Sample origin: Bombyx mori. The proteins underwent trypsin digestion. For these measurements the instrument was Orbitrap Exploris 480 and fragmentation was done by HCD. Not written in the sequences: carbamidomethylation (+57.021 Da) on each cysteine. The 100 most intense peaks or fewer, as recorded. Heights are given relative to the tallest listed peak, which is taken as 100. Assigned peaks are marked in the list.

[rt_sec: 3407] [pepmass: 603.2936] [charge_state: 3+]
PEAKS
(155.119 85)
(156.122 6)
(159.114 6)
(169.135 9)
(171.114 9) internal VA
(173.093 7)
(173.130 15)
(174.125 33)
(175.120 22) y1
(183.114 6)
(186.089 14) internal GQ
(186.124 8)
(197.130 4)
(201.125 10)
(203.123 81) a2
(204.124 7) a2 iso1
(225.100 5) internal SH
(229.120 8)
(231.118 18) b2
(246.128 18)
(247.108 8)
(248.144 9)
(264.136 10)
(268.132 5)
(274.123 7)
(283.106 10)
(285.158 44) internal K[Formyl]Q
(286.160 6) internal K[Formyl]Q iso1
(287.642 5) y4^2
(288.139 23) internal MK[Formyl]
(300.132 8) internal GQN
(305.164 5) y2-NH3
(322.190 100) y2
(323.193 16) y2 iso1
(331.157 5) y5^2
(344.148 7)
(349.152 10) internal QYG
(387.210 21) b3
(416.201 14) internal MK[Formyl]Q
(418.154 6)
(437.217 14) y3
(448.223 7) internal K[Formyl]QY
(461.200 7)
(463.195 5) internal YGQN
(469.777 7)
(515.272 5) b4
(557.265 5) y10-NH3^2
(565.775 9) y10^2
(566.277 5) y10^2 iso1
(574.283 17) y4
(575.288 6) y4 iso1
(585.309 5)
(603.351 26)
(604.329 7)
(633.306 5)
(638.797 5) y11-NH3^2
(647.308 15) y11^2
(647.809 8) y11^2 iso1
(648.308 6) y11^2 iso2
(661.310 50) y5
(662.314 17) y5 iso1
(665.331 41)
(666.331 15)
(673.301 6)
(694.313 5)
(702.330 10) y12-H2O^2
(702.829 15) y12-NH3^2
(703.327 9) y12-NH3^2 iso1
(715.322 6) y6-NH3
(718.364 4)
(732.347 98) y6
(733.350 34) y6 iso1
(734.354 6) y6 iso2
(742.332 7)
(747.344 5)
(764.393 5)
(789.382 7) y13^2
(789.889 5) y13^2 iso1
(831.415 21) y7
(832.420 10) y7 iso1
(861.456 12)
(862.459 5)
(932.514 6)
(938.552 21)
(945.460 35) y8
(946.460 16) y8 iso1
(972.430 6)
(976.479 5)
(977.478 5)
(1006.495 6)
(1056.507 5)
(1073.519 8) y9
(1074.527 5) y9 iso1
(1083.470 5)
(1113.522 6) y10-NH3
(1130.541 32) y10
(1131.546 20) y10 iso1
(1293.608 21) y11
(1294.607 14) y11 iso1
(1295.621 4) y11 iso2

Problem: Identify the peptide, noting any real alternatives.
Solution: VMK[Formyl]QYGQNVASHDFR [highly likely]

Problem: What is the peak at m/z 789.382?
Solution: The signal at m/z 789.382 corresponds to y13^2, namely the last 13 residues (KQYGQNVASHDFR), charge 2+.

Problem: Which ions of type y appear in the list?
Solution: y1, y2, y3, y4, y5, y6, y7, y8, y9, y10, y11 and y13.

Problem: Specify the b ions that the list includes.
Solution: b2, b3 and b4.